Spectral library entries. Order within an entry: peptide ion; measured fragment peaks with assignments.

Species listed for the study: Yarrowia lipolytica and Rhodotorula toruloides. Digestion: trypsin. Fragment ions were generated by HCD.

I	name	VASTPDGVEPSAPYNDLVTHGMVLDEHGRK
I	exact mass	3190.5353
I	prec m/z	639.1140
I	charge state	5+
       m/z       相対強度         帰属
--------------------------------
   136.075         15     imm. Y
   143.117         17         a2
   157.096         14 internal-GV
   167.081         14 internal-PS-H2O
   171.112         18         b2
   178.310         34
   178.329         30
   185.092         14 internal-PS
   233.127         32
   238.117         32 internal-PSA-H2O
   256.129         16 internal-PSA
   270.108         18 internal-PDG
   304.668         12   y5-H2O++
   341.182         27     b4-H2O
   348.189         17
   490.194         13 internal-PYND
   498.225         25
   521.013         22
   571.282         14         b6
   610.280         13     b7-H2O
   621.298         14
   626.328         24         y5
   628.295         15         b7
   690.348         38      y12++
   694.345        100     y18+++
   709.350         23     b8-H2O
   718.030         20     y19+++
   739.885         29      y13++
   741.362         26         y6
   779.382         24     y21+++
   796.424         19      y14++
   838.401         12     b9-H2O
   854.439         19         y7
   910.957         48      y16++
   992.488         32      y17++
  1041.017         65      y18++
  1077.036         14
  1120.054         15      y20++
  1141.586         18        y10
  1163.544         13
$$$$
Match probability: 0.99